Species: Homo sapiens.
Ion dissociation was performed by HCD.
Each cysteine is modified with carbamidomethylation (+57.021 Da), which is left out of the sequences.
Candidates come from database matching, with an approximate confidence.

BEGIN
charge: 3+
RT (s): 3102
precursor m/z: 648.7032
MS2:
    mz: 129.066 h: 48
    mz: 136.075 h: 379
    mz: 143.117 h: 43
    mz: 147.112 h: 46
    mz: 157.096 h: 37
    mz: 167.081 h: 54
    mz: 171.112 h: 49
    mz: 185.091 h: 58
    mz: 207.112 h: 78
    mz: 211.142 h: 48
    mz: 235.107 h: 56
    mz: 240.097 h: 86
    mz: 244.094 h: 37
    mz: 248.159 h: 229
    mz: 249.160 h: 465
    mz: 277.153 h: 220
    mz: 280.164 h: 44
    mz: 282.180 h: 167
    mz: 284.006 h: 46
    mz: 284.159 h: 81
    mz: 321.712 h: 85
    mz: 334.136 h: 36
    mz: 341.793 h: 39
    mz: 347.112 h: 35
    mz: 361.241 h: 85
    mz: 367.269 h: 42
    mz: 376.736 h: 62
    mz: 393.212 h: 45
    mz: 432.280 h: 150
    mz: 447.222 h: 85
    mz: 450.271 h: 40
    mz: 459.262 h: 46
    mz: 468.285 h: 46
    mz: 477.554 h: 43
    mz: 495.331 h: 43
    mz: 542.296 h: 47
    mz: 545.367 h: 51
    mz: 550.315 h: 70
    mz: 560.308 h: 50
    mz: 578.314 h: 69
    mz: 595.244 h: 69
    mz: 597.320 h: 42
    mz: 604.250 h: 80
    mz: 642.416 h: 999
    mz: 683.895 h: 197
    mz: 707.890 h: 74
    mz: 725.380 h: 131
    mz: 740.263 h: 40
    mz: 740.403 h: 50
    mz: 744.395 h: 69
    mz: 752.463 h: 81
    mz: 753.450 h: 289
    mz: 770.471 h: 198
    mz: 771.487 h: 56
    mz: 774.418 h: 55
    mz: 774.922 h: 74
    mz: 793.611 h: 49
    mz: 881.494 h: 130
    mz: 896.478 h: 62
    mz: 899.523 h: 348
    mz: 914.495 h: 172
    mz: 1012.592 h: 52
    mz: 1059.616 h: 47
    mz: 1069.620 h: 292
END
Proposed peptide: LYTSLPSLGLEQPLALTK
Confidence: very strong, 99%
Other candidates: n/a
Modified residues: none; Bonds covered: 12 of 17; Protein match: Transcription cofactor vestigial-like protein 4 (VGLL4, Q14135); Residues: 120-137; Taxon: Homo sapiens; Observed mass: 1943.088 Da
Fragment assignments:
136.075: imm. Y
143.117: internal LG-CO
147.112: y_1
157.096: internal PS-CO
167.081: internal PS-H2O
171.112: internal LG
185.091: internal PS
211.142: internal LP
248.159: y_2
249.160: a_2
277.153: b_2
282.180: internal PLA
321.712: y_6²⁺
361.241: y_3
376.736: y_7-H2O²⁺
432.280: y_4
447.222: b_4-H2O
545.367: y_5
560.308: b_5-H2O
578.314: b_5
597.320: internal PSLGLE
642.416: y_6
683.895: y_13²⁺
744.395: b_7-H2O
752.463: y_7-H2O
753.450: y_7-NH3
770.471: y_7
881.494: y_8-H2O
899.523: y_8
914.495: b_9-H2O
1012.592: y_9
1069.620: y_10